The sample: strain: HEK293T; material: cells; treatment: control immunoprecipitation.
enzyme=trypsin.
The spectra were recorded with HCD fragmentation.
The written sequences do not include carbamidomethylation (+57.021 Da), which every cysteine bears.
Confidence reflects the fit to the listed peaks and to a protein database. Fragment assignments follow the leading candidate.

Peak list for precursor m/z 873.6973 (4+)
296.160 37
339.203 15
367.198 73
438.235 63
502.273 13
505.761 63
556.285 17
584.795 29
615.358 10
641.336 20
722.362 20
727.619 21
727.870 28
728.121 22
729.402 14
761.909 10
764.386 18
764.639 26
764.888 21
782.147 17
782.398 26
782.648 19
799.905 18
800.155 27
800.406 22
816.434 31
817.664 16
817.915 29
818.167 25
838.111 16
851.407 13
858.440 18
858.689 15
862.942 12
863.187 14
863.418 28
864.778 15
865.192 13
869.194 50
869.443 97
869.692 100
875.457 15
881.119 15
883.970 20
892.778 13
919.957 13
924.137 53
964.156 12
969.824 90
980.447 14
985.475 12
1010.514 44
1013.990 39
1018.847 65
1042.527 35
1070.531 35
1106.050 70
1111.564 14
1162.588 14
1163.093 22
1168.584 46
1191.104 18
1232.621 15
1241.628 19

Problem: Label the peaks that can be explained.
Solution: 869.692 [prec-NH3(4+) 13C], 869.443 [prec-NH3(4+)], 969.824 [y26(3+)], 367.198 [b4], 1106.050 [b20(2+)], 1018.847 [y27(3+)], 438.235 [b5], 505.761 [y9(2+)], 924.137 [y25(3+)], 869.194 [prec-H2O(4+)], 1168.584 [y11], 1010.514 [y9], 1013.990 [b18(2+)], 296.160 [b3], 1042.527 [y28(3+)], 1070.531 [b19(2+)], 816.434 [y7], 817.915 [y30(4+) 13C], 584.795 [y11(2+)], 863.418 [b15(2+)], 800.155 [y29(4+) 13C], 818.167 [y30(4+) 13C2], 800.406 [y29(4+) 13C2], 1163.093 [b21(2+) 13C], 883.970 [y17(2+)], 722.362 [b7], 641.336 [y12(2+)], 1241.628 [b23(2+)], 1191.104 [b22(2+)], 799.905 [y29(4+)], 556.285 [y10(2+)], 838.111 [y23(3+)], 817.664 [y30(4+)], 875.457 [y17-NH3(2+)], 1232.621 [b23-H2O(2+)], 881.119 [y24(3+)], 339.203 [a4], 729.402 [y6], 980.447 [b9], 1162.588 [b21(2+)], 1111.564 [y10], 502.273 [y4], 851.407 [b8], 919.957 [b16(2+)], 892.778 [b25(3+)], 985.475 [b17(2+)], 761.909 [y15(2+)], 615.358 [y5]

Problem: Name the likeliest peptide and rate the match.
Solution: (-17.03)-QLAAAFHEEFVVREDLMGLAIGTHGSNIQQAR
Posterior probability: 0.99
Runners-up: none found